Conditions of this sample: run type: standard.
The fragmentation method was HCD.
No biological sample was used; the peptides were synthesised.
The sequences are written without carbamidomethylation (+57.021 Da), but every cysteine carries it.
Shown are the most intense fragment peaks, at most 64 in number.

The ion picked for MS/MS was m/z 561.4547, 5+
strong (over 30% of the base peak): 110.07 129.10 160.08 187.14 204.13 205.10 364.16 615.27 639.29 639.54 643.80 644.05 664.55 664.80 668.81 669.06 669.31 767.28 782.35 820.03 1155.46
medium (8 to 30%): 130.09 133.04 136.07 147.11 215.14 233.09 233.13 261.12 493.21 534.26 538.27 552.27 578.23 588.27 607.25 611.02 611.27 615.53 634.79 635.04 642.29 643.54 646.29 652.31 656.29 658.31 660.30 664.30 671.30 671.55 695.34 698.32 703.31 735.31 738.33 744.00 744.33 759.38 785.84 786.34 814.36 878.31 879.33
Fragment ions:
129.10  y1-18
364.16  y3
767.28  y6
820.03  y20^3
110.07  imm H
205.10  a2
1155.46  y9
204.13  y2
147.11  y1
578.23  y9^2
744.33  y18^3 iso1
698.32  y17^3
607.25  y5
133.04  imm C(cam)
878.31  y7-17
130.09  y1-17
136.07  imm Y
786.34  y13^2 iso1
735.31  y12^2
642.29  y10^2
233.09  b2
744.00  y18^3
493.21  y4
785.84  y13^2
Candidate sequences:
1. MTLNNHQRTHTGEKPYQCNECGK (prob. 99%)
Formula: C113H179N39O39S3 | Mass error: -0.5 ppm | Intensity explained: 36% | Order not fixed by the main ion series: M1-T2, Q7-H10, G12-E13, P15-Q17